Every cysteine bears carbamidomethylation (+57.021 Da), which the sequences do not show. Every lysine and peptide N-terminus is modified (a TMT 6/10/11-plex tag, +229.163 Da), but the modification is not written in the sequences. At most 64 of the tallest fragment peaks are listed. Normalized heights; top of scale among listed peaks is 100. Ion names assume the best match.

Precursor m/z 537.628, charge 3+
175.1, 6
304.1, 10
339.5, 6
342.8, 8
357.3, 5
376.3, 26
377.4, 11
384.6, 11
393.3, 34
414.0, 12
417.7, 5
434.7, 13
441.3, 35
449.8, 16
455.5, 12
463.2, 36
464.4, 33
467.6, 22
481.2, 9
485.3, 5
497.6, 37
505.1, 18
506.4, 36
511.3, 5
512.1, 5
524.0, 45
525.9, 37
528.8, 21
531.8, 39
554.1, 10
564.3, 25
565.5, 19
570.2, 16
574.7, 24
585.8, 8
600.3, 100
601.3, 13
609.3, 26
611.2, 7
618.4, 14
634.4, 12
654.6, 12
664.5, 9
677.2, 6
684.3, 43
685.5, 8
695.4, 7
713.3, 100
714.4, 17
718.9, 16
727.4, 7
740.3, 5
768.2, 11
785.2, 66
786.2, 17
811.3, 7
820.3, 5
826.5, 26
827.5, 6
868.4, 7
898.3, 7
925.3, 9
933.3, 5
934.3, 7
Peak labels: 175.1 y1 +R, 304.1 y2 +E, 441.3 y3 +H, 570.2 y4 +E, 684.3 y5 +N, 342.8 y5^2+, 785.2 y6 +T, 393.3 y6^2+, 898.3 y7 +L, 449.8 y7^2+, 506.4 y8^2+ +L, 564.3 y9^2+ +D, 376.3 y9^3+, 485.3 b3 +AIA, 600.3 b4 +D, 713.3 b5 +L, 826.5 b6 +L, 414.0 b6^2+, 464.4 b7^2+ +T, 585.8 b9^2+ +NE, 654.6 b10^2+ +H, 718.9 b11^2+ +E, 695.4 b5-H2O, 531.8 prec-H2O^3+, 601.3 b4 13C, 714.4 b5 13C, 786.2 y6 13C, 827.5 b6 13C
Matches:
* AIADLLTNEHER, 0.99
Precursor neutral mass: 1609.862 Da
Termini: one end was not made by the enzyme

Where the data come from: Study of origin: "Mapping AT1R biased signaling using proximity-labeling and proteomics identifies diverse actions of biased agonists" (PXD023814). The analysed material came from Homo sapiens. The sample: material: cells (streptavidin-enriched proximity-labeled proteins); genotype: doxycycline-inducible AT1R-APEX overexpression; extract: biotin-streptavidin enrichment; method: TMT multiplexed labeling, Orbitrap. Digested with trypsin. The fragmentation method was CID. The fragment scans are low resolution (about ±0.5 m/z).